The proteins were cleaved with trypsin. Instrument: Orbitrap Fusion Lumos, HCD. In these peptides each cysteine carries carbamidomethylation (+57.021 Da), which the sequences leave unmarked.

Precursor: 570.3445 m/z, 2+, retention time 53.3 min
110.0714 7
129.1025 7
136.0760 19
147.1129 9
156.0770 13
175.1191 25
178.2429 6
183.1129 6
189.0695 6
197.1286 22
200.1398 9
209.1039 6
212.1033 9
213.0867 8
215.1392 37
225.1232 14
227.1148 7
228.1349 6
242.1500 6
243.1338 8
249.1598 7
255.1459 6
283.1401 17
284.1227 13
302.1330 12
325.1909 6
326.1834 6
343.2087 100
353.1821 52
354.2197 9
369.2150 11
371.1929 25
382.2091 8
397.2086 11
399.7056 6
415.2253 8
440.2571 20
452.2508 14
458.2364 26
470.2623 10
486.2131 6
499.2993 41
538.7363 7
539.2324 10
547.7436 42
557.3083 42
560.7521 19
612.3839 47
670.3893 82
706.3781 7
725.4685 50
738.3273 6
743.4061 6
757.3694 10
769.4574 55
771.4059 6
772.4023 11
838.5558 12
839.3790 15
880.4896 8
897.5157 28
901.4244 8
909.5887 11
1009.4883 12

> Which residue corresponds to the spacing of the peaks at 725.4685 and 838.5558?
The observed gap, 113.0873, agrees with the residue mass of leucine or isoleucine (L/I), 113.0841.

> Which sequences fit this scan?
ETAIIIGAPVR
Chance of being right: 0.99

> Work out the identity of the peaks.
175.1191 y1, 499.2993 y5, 612.3839 y6, 725.4685 y7, 838.5558 y8, 909.5887 y9, 302.1330 b3, 213.0867 b2-H2O, 284.1227 b3-H2O, 397.2086 b4-H2O, 242.1500 IGA internal
Another precursor seems to contribute: EIQVLVDPAR, 2+, precursor 570.32. Ions: 243.1338 b2, 343.2087 y3, 371.1929 b3, 458.2364 y4, 470.2623 b4, 557.3083 y5, 670.3893 y6, 769.4574 y7, 897.5157 y8